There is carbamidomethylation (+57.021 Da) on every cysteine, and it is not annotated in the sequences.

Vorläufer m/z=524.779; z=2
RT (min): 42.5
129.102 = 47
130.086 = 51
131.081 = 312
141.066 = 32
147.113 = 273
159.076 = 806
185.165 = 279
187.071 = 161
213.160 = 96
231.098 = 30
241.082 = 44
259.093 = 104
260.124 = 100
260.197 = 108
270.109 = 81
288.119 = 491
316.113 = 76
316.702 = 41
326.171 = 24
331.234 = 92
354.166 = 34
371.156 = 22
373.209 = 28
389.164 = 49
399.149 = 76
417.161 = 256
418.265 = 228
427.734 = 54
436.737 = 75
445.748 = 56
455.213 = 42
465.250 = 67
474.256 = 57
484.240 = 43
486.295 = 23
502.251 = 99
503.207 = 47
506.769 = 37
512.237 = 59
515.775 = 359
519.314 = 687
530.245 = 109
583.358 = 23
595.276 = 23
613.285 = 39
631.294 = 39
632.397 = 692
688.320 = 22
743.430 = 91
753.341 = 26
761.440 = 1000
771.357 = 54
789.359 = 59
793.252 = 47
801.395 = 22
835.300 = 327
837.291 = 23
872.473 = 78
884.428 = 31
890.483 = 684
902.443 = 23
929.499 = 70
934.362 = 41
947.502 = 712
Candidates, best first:
1. TGEELTSAIK - 99%
Modified residues: none | Formula: C44H77N11O18 | Matched intensity: 87% | Cleavages seen: 9 of 9 | Protein match: Probable pyruvate decarboxylase Pdc101 (pdc101, Q92345) | Residues: 516-525 | Observed mass: 1047.543 Da
Peak assignments:
129.102 → y1-18
130.086 → y1-17
131.081 → a2
141.066 → b2-18
147.113 → y1
159.076 → b2
187.071 → internal GE
231.098 → internal EE-28
241.082 → internal EE-18
259.093 → internal EE
260.124 → a3
260.197 → y2
270.109 → b3-18
288.119 → b3
316.113 → internal GEE
316.702 → y6^2
331.234 → y3
373.209 → internal LTSA
389.164 → a4
399.149 → b4-18
417.161 → b4
418.265 → y4
436.737 → y8-18^2
445.748 → y8^2
465.250 → y9-18^2
474.256 → y9^2
502.251 → a5
512.237 → b5-18
515.775 → precursor-18^2
519.314 → y5
530.245 → b5
613.285 → b6-18
631.294 → b6
632.397 → y6
743.430 → y7-18
761.440 → y7
771.357 → b8-18
789.359 → b8
872.473 → y8-18
884.428 → b9-18
890.483 → y8
902.443 → b9
929.499 → y9-18
947.502 → y9

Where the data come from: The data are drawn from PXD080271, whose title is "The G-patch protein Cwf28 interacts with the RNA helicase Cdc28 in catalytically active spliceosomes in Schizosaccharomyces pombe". The sample was prepared from Schizosaccharomyces pombe. Proteolytic enzyme: trypsin. Acquisition details: instrument LTQ Orbitrap Elite, fragmentation HCD.